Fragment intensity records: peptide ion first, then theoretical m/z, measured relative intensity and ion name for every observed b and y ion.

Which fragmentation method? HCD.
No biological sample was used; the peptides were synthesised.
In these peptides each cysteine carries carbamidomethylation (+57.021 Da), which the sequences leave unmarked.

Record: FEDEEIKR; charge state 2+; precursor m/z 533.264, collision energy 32
* 175.12:16 <y1>
* 277.12:20 <b2>
* 303.21:6 <y2>
* 337.70:4 <y5++>
* 392.15:6 <b3>
* 395.21:9 <y6++>
* 416.30:12 <y3>
* 459.73:15 <y7++>
* 521.19:2 <b4>
* 545.34:18 <y4>
* 650.23:2 <b5>
* 674.38:25 <y5>
* 789.41:100 <y6>
* 918.45:40 <y7>

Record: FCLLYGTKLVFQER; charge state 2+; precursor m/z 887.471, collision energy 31
* 175.12:22 <y1>
* 304.16:4 <y2>
* 308.11:83 <b2>
* 421.19:89 <b3>
* 432.22:11 <y3>
* 534.27:20 <b4>
* 579.29:28 <y4>
* 620.84:15 <y10++>
* 677.38:20 <y11++>
* 678.36:24 <y5>
* 697.34:4 <b5>
* 733.92:26 <y12++>
* 791.44:30 <y6>
* 813.94:15 <y13++>
* 919.54:20 <y7>
* 1020.58:20 <y8>
* 1077.61:100 <y9>
* 1096.59:7 <b9>
* 1195.65:7 <b10>
* 1240.67:91 <y10>
* 1353.75:30 <y11>
* 1466.84:17 <y12>

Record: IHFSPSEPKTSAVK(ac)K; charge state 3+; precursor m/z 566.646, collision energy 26
* 147.11:3 <y1>
* 251.15:30 <b2>
* 317.22:3 <y2>
* 398.22:6 <b3>
* 450.78:20 <y8++>
* 485.25:2 <b4>
* 574.36:2 <y5>
* 607.34:22 <y11++>
* 650.86:19 <y12++>
* 675.40:7 <y6>
* 691.36:2 <b13++>
* 724.39:100 <y13++>
* 776.41:2 <b14++>
* 792.92:3 <y14++>
* 798.38:9 <b7>
* 803.50:1 <y7>
* 900.55:6 <y8>

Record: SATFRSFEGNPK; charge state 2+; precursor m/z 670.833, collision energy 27
* 147.11:6 <y1>
* 159.08:5 <b2>
* 244.17:86 <y2>
* 260.12:3 <b3>
* 358.21:4 <y3>
* 415.23:24 <y4>
* 541.27:2 <y9++>
* 544.27:3 <y5>
* 549.25:3 <b10++>
* 563.29:6 <b5>
* 591.80:7 <y10++>
* 627.32:3 <y11++>
* 650.33:4 <b6>
* 691.34:1 <y6>
* 778.37:7 <y7>
* 797.39:4 <b7>
* 926.44:29 <b8>
* 934.47:2 <y8>
* 983.46:13 <b9>
* 1081.54:3 <y9>
* 1097.50:100 <b10>

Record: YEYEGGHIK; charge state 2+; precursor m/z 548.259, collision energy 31
* 147.11:5 <y1>
* 260.20:4 <y2>
* 293.11:46 <b2>
* 397.26:3 <y3>
* 402.21:4 <y7++>
* 454.28:4 <y4>
* 511.30:37 <y5>
* 640.34:28 <y6>
* 803.40:100 <y7>
* 836.32:5 <b7>
* 932.45:26 <y8>

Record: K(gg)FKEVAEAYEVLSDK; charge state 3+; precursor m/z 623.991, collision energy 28
* 147.11:7 <y1>
* 262.14:11 <y2>
* 281.17:1 <y5++>
* 324.18:3 <b4++>
* 349.17:47 <y3>
* 373.71:11 <b5++>
* 390.21:11 <b2>
* 409.23:24 <b6++>
* 427.22:24 <y7++>
* 462.26:54 <y4>
* 462.74:5 <y8++>
* 473.75:46 <b7++>
* 509.27:58 <b8++>
* 518.31:4 <b3>
* 561.32:74 <y5>
* 562.78:2 <y10++>
* 590.80:18 <b9++>
* 612.31:2 <y11++>
* 647.35:15 <b4>
* 655.32:25 <b10++>
* 690.37:100 <y6>
* 704.86:6 <b11++>
* 740.88:4 <y13++>
* 746.42:31 <b5>
* 761.40:2 <b12++>
* 814.41:2 <y14++>
* 817.46:39 <b6>
* 853.43:91 <y7>
* 924.47:60 <y8>
* 946.50:27 <b7>
* 1017.54:38 <b8>
* 1053.51:26 <y9>
* 1124.55:11 <y10>
* 1180.60:4 <b9>
* 1309.64:1 <b10>

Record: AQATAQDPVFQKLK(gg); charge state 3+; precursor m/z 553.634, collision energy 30
* 200.10:59 <b2>
* 261.16:23 <y1>
* 271.14:17 <b3>
* 372.19:13 <b4>
* 374.24:19 <y2>
* 389.23:13 <y5++>
* 443.22:9 <b5>
* 487.30:31 <y7++>
* 502.33:38 <y3>
* 544.81:3 <y8++>
* 571.28:7 <b6>
* 608.84:2 <y9++>
* 630.39:24 <y4>
* 644.36:4 <y10++>
* 686.31:38 <b7>
* 694.88:4 <y11++>
* 730.40:7 <y12++>
* 777.46:100 <y5>
* 783.36:6 <b8>
* 876.53:12 <y6>
* 882.43:8 <b9>
* 973.58:46 <y7>
* 1088.61:13 <y8>

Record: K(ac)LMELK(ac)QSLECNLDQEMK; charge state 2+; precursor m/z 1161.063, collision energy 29
* 147.11:10 <y1>
* 278.15:12 <y2>
* 284.20:100 <b2>
* 415.24:69 <b3>
* 535.25:13 <y4>
* 544.28:62 <b4>
* 650.28:42 <y5>
* 657.36:22 <b5>
* 827.47:20 <b6>
* 877.41:16 <y7>
* 1037.44:43 <y8>
* 1166.48:33 <y9>
* 1279.57:14 <y10>
* 1366.60:58 <y11>
* 1494.66:39 <y12>
* 1664.76:39 <y13>

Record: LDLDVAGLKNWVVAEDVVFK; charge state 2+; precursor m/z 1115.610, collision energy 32
* 147.11:30 <y1>
* 229.12:29 <b2>
* 294.18:100 <y2>
* 342.20:8 <b3>
* 393.25:51 <y3>
* 457.23:53 <b4>
* 492.32:28 <y4>
* 556.30:25 <b5>
* 607.34:18 <y5>
* 613.33:13 <b11++>
* 627.33:20 <b6>
* 662.87:12 <b12++>
* 684.36:28 <b7>
* 712.40:11 <b13++>
* 717.39:5 <y12++>
* 736.39:13 <y6>
* 797.44:23 <b8>
* 807.42:42 <y7>
* 812.44:7 <b15++>
* 837.96:10 <y15++>
* 869.95:27 <b16++>
* 887.50:20 <y16++>
* 906.49:33 <y8>
* 919.49:4 <b17++>
* 945.01:4 <y17++>
* 1001.55:18 <y18++>
* 1005.56:16 <y9>
* 1039.58:12 <b10>
* 1191.64:21 <y10>
* 1305.68:35 <y11>
* 1324.73:29 <b12>
* 1423.79:15 <b13>
* 1433.78:32 <y12>
* 1494.83:6 <b14>
* 1546.86:5 <y13>
* 1603.88:26 <y14>
* 1674.92:16 <y15>
* 1738.90:6 <b16>
* 1837.97:6 <b17>